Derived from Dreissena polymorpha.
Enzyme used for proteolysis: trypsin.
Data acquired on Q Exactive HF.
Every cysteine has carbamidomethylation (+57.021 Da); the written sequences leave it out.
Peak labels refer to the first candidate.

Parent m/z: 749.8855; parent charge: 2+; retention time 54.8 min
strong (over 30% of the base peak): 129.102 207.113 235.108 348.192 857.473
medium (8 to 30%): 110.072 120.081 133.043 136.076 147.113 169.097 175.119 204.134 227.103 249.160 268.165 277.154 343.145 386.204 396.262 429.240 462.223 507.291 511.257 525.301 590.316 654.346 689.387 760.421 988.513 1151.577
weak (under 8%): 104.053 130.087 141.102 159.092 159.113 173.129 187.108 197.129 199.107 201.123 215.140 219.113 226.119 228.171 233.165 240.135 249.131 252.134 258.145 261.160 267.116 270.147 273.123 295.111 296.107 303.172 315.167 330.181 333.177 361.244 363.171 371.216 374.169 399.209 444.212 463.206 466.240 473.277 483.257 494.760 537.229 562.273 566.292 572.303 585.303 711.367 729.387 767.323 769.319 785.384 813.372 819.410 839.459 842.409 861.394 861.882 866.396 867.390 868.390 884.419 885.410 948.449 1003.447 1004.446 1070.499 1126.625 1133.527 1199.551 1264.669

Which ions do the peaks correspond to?
ion	m/z
y1	147.113
y2	204.134
y3	333.177
y4	462.223
y5	590.316
y6	689.387
y7	760.421
y8	857.473
y8++	429.240
y9	988.513
y9++	494.760
y10	1151.577
y11	1264.669
b2	235.108
b3	348.192
b4	511.257
y1-H2O	129.102
y1-NH3	130.087
y2-NH3	187.108
y3-H2O	315.167
y4-H2O	444.212
y5-H2O	572.303
y8-H2O	839.459
b3-H2O	330.181
a2	207.113
a4	483.257
internal PA-CO	141.102
internal PA	169.097
internal VK	228.171
internal FI-CO	233.165
internal KE-H2O	240.135
internal IY-CO	249.160
internal KE	258.145
internal FI	261.160
internal YM-CO	267.116
internal PAV	268.165
internal IY	277.154
internal YM	295.111
internal PAVK	396.262
internal MPAV	399.209
internal PAVKE	525.301
internal PAVKEE	654.346
M immonium	104.053
F immonium	120.081
Y immonium	136.076

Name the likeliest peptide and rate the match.
* SFIYMPAVKEEGK (0.99)

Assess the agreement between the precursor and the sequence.
Error +1.8 ppm vs. calculated m/z 749.8842.